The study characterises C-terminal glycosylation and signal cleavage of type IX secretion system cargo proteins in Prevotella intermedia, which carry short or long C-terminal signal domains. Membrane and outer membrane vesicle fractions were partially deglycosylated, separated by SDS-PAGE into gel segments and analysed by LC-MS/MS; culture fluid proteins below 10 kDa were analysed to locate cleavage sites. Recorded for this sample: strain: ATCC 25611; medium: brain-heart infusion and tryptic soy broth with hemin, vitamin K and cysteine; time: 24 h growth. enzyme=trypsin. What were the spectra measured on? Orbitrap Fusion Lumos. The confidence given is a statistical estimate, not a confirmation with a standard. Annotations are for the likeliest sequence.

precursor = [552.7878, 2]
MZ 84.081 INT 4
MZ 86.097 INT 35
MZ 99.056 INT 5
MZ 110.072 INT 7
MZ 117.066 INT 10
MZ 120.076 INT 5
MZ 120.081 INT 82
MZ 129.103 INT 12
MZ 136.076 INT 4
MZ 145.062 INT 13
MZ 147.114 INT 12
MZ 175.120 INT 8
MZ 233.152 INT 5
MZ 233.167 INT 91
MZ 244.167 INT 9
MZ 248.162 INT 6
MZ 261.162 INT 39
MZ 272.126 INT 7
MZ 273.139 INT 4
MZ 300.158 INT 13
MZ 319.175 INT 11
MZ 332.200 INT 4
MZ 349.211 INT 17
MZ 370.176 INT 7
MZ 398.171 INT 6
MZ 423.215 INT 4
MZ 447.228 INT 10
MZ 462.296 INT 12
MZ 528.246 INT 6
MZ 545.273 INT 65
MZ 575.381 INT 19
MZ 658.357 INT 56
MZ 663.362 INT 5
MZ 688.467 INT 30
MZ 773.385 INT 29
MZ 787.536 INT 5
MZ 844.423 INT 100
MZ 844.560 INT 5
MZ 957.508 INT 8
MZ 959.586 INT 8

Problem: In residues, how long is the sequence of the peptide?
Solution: Residue count: 10.

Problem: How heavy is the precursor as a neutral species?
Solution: 1103.561 Da [(m/z − 1.00728) × 2].

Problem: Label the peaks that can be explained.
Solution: y8 at 844.423; a2 at 233.167; immonium F at 120.081; y5 at 545.273; y6 at 658.357; b2 at 261.162; immonium L/I at 86.097; y7 at 773.385; internal GS at 145.062; internal LAD at 300.158; y3 at 319.175; b4 at 447.228; internal GS-CO at 117.066; y9 at 957.508; y1 at 175.120; y5-NH3 at 528.246; b3 at 332.200; y5^2+ at 273.139

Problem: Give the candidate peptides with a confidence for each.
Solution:
1. FLADLPEGSR (99%)

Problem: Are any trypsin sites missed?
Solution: No site was missed.

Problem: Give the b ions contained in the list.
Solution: b2, b3 and b4.